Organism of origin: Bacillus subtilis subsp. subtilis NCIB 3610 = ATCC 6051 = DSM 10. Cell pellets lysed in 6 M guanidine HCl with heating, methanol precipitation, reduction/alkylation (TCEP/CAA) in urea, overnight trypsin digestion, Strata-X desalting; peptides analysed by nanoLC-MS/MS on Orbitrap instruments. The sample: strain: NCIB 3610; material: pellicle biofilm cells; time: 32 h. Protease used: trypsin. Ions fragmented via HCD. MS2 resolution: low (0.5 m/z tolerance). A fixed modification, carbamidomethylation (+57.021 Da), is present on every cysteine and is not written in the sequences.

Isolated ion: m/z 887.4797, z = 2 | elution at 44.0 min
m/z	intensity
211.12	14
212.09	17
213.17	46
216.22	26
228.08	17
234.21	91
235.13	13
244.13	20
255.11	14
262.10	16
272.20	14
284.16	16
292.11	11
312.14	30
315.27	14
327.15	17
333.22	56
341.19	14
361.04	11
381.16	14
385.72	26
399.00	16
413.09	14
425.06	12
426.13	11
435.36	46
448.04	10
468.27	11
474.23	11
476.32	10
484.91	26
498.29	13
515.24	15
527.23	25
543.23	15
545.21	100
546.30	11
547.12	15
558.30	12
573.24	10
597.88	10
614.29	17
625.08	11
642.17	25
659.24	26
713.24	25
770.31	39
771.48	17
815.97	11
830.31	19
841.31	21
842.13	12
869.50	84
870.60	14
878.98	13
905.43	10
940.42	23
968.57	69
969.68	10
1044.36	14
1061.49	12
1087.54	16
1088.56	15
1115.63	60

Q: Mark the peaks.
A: y5 at 545.21, y2 at 234.21, b8 at 869.50, b9 at 968.57, b10 at 1115.63, y3 at 333.22, b8^2 at 435.36, b7 at 770.31, y6 at 659.24, b6 or y6-NH3 at 642.17, a2 at 244.13, b7 13C at 771.48, a6 at 614.29, a5 at 515.24, b5 at 543.23, b2-NH3 at 255.11, b2 at 272.20, b8 13C at 870.60, y3-H2O at 315.27, b4-NH3 at 413.09, y5 13C at 546.30, b9 13C at 969.68, y8 at 905.43

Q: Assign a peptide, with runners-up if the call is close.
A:
1) DRTGIVQVVFNPDVSK (prob. 0.99)

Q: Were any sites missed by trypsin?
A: The peptide has 1, after R2.

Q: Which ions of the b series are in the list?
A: b2, b5, b7, b8, b9 and b10.

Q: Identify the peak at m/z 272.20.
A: m/z 272.20 is labelled b2, which refers to the first 2 residues (DR), charge 1+.